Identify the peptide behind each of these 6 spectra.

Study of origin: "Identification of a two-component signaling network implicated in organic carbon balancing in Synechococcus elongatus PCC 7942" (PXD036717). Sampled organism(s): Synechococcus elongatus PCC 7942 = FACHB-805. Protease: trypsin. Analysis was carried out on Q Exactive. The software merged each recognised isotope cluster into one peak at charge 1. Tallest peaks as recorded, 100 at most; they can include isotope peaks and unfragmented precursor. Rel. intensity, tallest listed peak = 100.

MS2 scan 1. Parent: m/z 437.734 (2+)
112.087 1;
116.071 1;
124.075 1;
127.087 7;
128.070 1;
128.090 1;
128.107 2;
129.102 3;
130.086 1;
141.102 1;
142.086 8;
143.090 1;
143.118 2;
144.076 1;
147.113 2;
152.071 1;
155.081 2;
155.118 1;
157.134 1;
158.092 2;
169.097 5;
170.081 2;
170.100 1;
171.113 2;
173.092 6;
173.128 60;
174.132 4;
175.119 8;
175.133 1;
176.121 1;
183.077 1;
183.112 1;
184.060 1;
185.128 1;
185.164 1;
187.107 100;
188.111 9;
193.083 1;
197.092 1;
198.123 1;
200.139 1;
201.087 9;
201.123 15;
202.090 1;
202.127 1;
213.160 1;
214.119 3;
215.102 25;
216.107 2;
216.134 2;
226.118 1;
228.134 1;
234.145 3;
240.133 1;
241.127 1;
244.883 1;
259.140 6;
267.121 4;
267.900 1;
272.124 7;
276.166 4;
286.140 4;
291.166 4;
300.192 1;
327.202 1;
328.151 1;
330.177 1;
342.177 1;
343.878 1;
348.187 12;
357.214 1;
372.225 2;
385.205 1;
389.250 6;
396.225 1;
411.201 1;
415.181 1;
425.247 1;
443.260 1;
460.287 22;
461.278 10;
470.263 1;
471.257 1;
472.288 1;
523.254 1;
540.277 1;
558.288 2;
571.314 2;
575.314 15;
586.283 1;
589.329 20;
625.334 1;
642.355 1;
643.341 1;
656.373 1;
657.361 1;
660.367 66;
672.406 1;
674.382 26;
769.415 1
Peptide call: DVAEALTR
Posterior probability: 99%
Modifications: none
Elemental formula: C36H63N11O14
Share of listed intensity explained: 59%
Taxon: Synechococcus elongatus
Peak annotations: 112.087 -> imm R-NH3; 143.118 -> internal VA-CO; 157.134 -> internal AL-CO; 158.092 -> y(1)-NH3; 171.113 -> internal VA; 173.092 -> internal AE-CO; 175.119 -> y(1); 176.121 -> y(1) isotope; 183.077 -> internal AE-H2O; 185.128 -> internal AL; 187.107 -> a(2); 188.111 -> a(2) isotope; 197.092 -> b(2)-H2O; 201.087 -> internal AE; 202.090 -> internal AE isotope; 215.102 -> b(2); 216.107 -> b(2) isotope; 259.140 -> y(2)-NH3; 272.124 -> internal AEA; 276.166 -> y(2); 286.140 -> b(3); 372.225 -> y(3)-NH3; 385.205 -> internal AEAL; 389.250 -> y(3); 415.181 -> b(4); 443.260 -> y(4)-NH3; 460.287 -> y(4); 571.314 -> y(5)-H2O; 589.329 -> y(5); 642.355 -> y(6)-H2O; 643.341 -> y(6)-NH3; 660.367 -> y(6)

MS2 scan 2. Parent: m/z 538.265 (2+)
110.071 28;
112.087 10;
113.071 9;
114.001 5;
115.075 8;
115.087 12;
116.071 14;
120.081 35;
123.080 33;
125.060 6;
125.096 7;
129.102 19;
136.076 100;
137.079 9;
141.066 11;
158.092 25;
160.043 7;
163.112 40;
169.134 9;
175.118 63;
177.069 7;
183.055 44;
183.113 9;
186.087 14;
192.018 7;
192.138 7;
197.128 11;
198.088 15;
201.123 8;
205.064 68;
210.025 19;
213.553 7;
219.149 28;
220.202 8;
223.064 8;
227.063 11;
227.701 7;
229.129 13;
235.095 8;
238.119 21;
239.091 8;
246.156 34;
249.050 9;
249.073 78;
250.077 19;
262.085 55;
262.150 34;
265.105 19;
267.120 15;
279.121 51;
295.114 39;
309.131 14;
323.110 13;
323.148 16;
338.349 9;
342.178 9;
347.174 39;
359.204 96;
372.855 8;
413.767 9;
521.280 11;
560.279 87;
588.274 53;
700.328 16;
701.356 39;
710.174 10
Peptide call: M(ox)GGILGGDPSR
Posterior probability: 99%
Modifications: oxidation on M1
Elemental formula: C43H74N14O16S
Share of listed intensity explained: 31%
Peak annotations: 112.087 -> imm R-NH3; 141.066 -> b(2)-CH4SO; 158.092 -> y(1)-NH3; 175.118 -> y(1); 177.069 -> a(2); 198.088 -> b(3)-CH4SO; 205.064 -> b(2); 262.085 -> b(3); 262.150 -> y(2); 342.178 -> y(3)-NH3; 359.204 -> y(3); 588.274 -> y(6); 701.356 -> y(7)

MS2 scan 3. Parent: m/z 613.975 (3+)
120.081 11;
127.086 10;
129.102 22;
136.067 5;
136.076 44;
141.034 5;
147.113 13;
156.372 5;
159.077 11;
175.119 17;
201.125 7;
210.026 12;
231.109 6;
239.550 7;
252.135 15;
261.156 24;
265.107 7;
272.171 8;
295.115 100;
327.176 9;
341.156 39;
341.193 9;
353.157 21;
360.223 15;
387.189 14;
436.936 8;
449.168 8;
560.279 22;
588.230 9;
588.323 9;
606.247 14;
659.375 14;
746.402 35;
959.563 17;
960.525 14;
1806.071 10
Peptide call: QSSYASVSGNLSAEVVNK
Posterior probability: 90%
Modifications: none
Elemental formula: C77H126N22O30
Share of listed intensity explained: 34%
Peak annotations: 129.102 -> y(1)-H2O; 136.076 -> imm Y; 147.113 -> y(1); 261.156 -> y(2); 360.223 -> y(3); 387.189 -> internal SAEV; 449.168 -> b(4)-NH3; 606.247 -> b(6)-H2O; 659.375 -> y(6); 746.402 -> y(7)

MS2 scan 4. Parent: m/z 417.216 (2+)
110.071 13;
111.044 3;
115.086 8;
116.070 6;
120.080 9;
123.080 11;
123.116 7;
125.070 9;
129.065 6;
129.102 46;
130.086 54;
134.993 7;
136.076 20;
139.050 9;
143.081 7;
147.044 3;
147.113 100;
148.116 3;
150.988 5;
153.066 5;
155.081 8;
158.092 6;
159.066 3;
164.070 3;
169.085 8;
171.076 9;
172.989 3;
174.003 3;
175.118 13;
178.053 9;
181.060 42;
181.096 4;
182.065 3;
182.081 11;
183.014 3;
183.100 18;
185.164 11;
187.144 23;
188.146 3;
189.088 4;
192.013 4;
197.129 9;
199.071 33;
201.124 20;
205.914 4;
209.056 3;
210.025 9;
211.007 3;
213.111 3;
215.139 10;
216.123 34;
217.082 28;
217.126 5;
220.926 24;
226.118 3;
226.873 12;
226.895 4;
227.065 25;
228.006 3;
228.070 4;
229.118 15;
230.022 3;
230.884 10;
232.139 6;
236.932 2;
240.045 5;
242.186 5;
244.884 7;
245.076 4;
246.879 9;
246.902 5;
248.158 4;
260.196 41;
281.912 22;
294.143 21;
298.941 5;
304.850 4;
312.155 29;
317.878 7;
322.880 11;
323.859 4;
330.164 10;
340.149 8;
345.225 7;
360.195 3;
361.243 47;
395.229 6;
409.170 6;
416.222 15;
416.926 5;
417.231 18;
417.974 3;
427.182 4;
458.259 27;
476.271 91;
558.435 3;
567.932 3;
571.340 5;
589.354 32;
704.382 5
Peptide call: EDLDTLK
Posterior probability: 99%
Modifications: none
Elemental formula: C35H60N8O15
Share of listed intensity explained: 42%
Peak annotations: 129.102 -> y(1)-H2O; 130.086 -> y(1)-NH3; 147.113 -> y(1); 148.116 -> y(1) isotope; 217.082 -> a(2); 227.065 -> b(2)-H2O; 228.070 -> b(2)-H2O isotope; 242.186 -> y(2)-H2O; 245.076 -> b(2); 260.196 -> y(2); 330.164 -> a(3); 340.149 -> b(3)-H2O; 361.243 -> y(3); 458.259 -> y(4)-H2O; 476.271 -> y(4); 571.340 -> y(5)-H2O; 589.354 -> y(5); 704.382 -> y(6)

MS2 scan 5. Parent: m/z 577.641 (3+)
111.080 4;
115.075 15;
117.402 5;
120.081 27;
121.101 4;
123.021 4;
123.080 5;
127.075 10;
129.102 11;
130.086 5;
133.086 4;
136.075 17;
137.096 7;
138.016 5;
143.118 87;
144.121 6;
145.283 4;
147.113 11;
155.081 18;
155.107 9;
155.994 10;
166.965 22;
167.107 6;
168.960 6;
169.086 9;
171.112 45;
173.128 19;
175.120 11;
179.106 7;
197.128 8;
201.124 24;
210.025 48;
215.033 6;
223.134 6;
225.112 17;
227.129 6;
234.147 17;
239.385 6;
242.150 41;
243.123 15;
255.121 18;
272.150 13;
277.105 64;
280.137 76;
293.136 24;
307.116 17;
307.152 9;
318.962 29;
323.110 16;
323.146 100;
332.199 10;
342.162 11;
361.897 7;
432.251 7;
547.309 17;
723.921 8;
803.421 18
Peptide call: GIAVFGPSQAGAQIEASK
Posterior probability: 90%
Modifications: none
Elemental formula: C76H123N21O25
Share of listed intensity explained: 28%
Taxon: Synechococcus elongatus
Peak annotations: 120.081 -> imm F; 129.102 -> y(1)-H2O; 130.086 -> y(1)-NH3; 143.118 -> a(2); 144.121 -> a(2) isotope; 147.113 -> y(1); 171.112 -> b(2); 234.147 -> y(2); 242.150 -> b(3); 547.309 -> y(5); 803.421 -> y(8)

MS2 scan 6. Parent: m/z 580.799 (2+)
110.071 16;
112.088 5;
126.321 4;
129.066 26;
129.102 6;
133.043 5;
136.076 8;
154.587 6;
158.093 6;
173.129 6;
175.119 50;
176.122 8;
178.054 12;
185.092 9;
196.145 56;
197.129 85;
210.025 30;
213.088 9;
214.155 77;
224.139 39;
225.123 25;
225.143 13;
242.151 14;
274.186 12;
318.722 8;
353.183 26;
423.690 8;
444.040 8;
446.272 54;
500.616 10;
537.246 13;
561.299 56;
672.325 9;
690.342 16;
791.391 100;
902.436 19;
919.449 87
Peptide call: QLQTEDATVR
Posterior probability: 99%
Modifications: none
Elemental formula: C47H81N15O19
Share of listed intensity explained: 63%
Taxon: Synechococcus sp.
Peak annotations: 112.088 -> imm R-NH3; 158.093 -> y(1)-NH3; 175.119 -> y(1); 176.122 -> y(1) isotope; 214.155 -> a(2); 224.139 -> b(2)-H2O; 225.123 -> b(2)-NH3; 225.143 -> b(2)-H2O isotope; 242.151 -> b(2); 274.186 -> y(2); 353.183 -> b(3)-NH3; 446.272 -> y(4); 561.299 -> y(5); 690.342 -> y(6); 791.391 -> y(7); 919.449 -> y(8)